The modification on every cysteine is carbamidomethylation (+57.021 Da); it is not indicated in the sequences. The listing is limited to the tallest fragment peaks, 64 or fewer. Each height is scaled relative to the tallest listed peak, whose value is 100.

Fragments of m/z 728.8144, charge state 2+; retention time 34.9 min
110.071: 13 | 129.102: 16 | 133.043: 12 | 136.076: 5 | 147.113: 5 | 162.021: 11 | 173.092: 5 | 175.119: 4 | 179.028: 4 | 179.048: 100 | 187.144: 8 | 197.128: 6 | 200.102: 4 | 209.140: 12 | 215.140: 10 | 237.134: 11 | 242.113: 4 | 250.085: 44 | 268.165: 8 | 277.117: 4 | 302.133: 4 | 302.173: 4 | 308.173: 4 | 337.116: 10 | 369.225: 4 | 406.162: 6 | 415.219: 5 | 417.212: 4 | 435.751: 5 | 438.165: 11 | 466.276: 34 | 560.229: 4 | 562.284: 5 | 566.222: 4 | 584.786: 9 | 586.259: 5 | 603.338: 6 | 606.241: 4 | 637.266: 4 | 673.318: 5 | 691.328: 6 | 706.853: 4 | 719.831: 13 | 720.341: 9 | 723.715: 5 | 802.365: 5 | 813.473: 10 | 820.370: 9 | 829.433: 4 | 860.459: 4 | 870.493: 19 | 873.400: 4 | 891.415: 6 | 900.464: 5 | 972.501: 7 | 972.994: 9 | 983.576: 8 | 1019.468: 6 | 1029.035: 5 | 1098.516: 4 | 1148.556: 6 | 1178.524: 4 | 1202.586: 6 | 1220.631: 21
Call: LTAEFEEAQTSAC
Match probability: 0.99
Other candidates: none in contention
PTMs: only the fixed ones; Calculated mass: 1455.6188 Da; Mass error: -3.1 ppm; Share of listed intensity explained: 48%; Backbone bonds with an ion: 10 of 12; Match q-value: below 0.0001; Protein match: Ribosome-binding protein 1 (RRBP1, Q9P2E9); Protein's organism: Homo sapiens; Precursor neutral mass: 1455.614 Da; Termini: one end was not made by the enzyme; Order not shown by the fragments: L1-T2, A3-E4
Peak identities:
179.048  y1
250.085  y2
337.116  y3
438.165  y4
566.222  y5
637.266  y6
215.140  b2
415.219  b4
562.284  b5
691.328  b6
820.370  b7
891.415  b8
1019.468  b9
197.128  b2-H2O
268.165  b3-H2O
673.318  b6-H2O
802.365  b7-H2O
873.400  b8-H2O
187.144  a2
173.092  TA internal
200.102  AQ internal
277.117  EF internal
302.133  TAE internal
406.162  EFE internal
133.043  Imm-C(cam)

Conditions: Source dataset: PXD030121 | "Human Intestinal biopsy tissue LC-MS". The biological material was derived from Homo sapiens. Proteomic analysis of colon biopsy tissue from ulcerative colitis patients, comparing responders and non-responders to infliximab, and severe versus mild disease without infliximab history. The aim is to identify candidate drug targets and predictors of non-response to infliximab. Digestion of the proteins employed trypsin. Spectra were acquired by HCD fragmentation; the instrument was Orbitrap Exploris 480.